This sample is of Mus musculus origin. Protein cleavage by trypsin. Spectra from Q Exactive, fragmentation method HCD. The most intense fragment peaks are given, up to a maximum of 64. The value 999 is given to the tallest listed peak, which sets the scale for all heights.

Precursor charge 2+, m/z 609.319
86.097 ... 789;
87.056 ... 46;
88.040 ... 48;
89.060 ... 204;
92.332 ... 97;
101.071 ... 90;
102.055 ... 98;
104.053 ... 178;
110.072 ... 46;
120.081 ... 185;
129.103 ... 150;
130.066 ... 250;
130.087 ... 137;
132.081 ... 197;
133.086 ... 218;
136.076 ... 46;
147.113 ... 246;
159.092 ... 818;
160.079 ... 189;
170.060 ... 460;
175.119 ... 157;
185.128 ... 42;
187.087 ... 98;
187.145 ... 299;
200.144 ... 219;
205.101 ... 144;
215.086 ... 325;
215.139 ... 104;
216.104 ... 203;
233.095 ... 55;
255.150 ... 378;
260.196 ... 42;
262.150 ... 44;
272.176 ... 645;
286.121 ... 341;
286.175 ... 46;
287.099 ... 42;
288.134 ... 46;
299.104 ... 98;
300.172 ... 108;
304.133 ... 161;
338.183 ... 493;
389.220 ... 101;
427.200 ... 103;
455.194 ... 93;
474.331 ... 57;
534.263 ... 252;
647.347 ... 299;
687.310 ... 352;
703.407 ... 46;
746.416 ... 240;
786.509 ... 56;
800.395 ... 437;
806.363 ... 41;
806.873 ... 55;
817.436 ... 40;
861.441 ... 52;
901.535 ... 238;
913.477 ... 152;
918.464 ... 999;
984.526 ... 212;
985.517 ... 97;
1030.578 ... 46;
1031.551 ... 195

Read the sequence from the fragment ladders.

A precursor at m/z 609.319 with charge 2+ means a neutral mass of 1216.623 Da.

Beginning at water plus a proton (19.018), read the y ions from the C-terminus:
y1 175.119: +156.101 = R
y2 262.150: +87.031 = S
y ion 534.263: +272.113 = a gap of unknown composition
y ion 647.347: +113.084 = L/I
y ion 746.416: +99.069 = V
y ion 861.441: +115.025 = D
y ion 918.464: +57.023 = G
y ion 1031.551: +113.087 = L/I
MH+ exceeds the last y ion by 186.08, corresponding to W

So far the sequence reads WLGDVL[gap 272.113]SR, with masses in place of the unread parts. Mass does not tell L from I, so L stands for either.

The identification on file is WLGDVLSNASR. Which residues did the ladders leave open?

- SNA: calculated 272.112, observed 272.113
Total: 1216.620 Da calculated, 1216.623 Da from the precursor.

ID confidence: 0.99
Annotation: 175.119 [y1] | 262.150 [y2] | 534.263 [y5] | 647.347 [y6] | 746.416 [y7] | 861.441 [y8] | 918.464 [y9] | 1031.551 [y10] | 300.172 [b2] | 272.176 [a2] | 86.097 [immonium L/I] | 87.056 [immonium N] | 88.040 [immonium D] | 159.092 [immonium W]